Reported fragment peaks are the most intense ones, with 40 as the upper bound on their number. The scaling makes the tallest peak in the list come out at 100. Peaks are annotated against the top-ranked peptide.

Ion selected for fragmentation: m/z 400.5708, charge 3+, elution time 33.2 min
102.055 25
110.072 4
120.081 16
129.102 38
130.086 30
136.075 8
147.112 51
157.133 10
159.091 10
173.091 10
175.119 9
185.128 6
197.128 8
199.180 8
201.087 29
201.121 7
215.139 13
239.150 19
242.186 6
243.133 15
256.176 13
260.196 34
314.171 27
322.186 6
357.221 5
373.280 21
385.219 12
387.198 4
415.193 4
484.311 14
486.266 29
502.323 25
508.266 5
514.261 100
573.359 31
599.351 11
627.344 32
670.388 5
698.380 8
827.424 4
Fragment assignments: y1 (147.112), y2 (260.196), y3 (373.280), y4 (502.323), y5 (573.359), b2 (256.176), b3 (385.219), b4 (514.261), b5 (627.344), b6 (698.380), b7 (827.424), y1-H2O (129.102), y1-NH3 (130.086), y2-H2O (242.186), y4-H2O (484.311), b2-NH3 (239.150), b2-NH3++ (120.081), a3 (357.221), a4 (486.266), a5 (599.351), a6 (670.388), internal LA-CO (157.133), internal AE-CO (173.091), internal LA (185.128), internal AE (201.087), internal EL-CO (215.139), internal EL (243.133), internal ELA (314.171), internal REE (415.193), imm. E (102.055)
Interpretation: VREELAELLK - 99%
Molecular formula: C53H94N14O17
Theoretical neutral mass: 1198.6921 Da
Share of listed intensity explained: 90%
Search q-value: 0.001
Protein match: EF-hand domain-containing protein (PCOR1329_LOCUS46359, A0ABN9U967)
Position in protein: 182-191
Order not shown by the fragments: V1-R2

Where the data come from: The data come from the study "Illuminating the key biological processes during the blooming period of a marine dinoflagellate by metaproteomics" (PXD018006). Species of origin: Prorocentrum donghaiense. Sample details: material: cells (field phytoplankton); setting: coastal sea, dinoflagellate bloom area; extract: tryptic peptides, high-pH reversed-phase fraction. Cleaved with trypsin. Instrument: Q Exactive HF (fragmentation by HCD).